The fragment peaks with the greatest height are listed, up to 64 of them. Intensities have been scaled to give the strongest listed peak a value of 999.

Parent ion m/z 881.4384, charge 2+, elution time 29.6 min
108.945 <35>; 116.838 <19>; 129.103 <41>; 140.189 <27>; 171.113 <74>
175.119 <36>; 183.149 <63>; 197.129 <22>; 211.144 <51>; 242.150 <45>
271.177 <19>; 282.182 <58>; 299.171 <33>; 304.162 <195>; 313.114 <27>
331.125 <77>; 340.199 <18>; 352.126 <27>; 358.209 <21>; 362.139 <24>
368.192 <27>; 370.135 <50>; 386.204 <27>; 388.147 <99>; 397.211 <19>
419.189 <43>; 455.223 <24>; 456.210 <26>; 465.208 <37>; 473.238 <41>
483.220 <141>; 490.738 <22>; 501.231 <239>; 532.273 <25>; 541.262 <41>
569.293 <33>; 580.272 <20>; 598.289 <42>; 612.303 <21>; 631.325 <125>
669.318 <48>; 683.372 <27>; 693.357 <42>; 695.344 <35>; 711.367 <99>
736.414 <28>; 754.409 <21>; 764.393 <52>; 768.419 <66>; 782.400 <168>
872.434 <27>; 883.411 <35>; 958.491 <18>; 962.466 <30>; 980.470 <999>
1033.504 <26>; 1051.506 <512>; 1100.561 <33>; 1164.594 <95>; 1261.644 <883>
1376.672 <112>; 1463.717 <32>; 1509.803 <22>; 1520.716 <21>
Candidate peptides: {"LGAGSDPIAPTSYIDER": "firm"}
PTMs: none
Error: +2.4 ppm
Backbone bonds with an ion: 13 of 16
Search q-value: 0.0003
Species: Cellulophaga lytica
Neutral mass: 1760.862 Da
Specificity: one end was not made by the enzyme
Stretches of unproven order: L1-G2, T11-Y13
Interpreted peaks:
108.945 <35> n/a; 116.838 <19> n/a; 129.103 <41> n/a; 140.189 <27> n/a; 171.113 <74> b2
175.119 <36> y1; 183.149 <63> int. PI-CO; 197.129 <22> n/a; 211.144 <51> int. PI; 242.150 <45> b3
271.177 <19> a4; 282.182 <58> int. PIA; 299.171 <33> b4; 304.162 <195> y2; 313.114 <27> n/a
331.125 <77> int. AGSD; 340.199 <18> n/a; 352.126 <27> n/a; 358.209 <21> a5; 362.139 <24> n/a
368.192 <27> b5-H2O; 370.135 <50> n/a; 386.204 <27> b5; 388.147 <99> n/a; 397.211 <19> int. DPIA
419.189 <43> y3; 455.223 <24> n/a; 456.210 <26> n/a; 465.208 <37> n/a; 473.238 <41> a6
483.220 <141> b6-H2O; 490.738 <22> y8++; 501.231 <239> b6; 532.273 <25> y4; 541.262 <41> n/a
569.293 <33> n/a; 580.272 <20> b7-H2O; 598.289 <42> b7; 612.303 <21> n/a; 631.325 <125> y11++
669.318 <48> n/a; 683.372 <27> a8; 693.357 <42> b8-H2O; 695.344 <35> n/a; 711.367 <99> b8
736.414 <28> n/a; 754.409 <21> a9; 764.393 <52> b9-H2O; 768.419 <66> n/a; 782.400 <168> b9
872.434 <27> p-H2O++; 883.411 <35> y7; 958.491 <18> n/a; 962.466 <30> y8-H2O; 980.470 <999> y8
1033.504 <26> y9-H2O; 1051.506 <512> y9; 1100.561 <33> n/a; 1164.594 <95> y10; 1261.644 <883> y11
1376.672 <112> y12; 1463.717 <32> n/a; 1509.803 <22> n/a; 1520.716 <21> y14

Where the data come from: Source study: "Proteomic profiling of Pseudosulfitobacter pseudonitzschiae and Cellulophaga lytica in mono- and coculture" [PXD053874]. Species listed for the study: Cellulophaga lytica and Pseudosulfitobacter pseudonitzschiae. Peptides were generated by digestion with trypsin. Which instrument and fragmentation? Orbitrap Exploris 480 and HCD.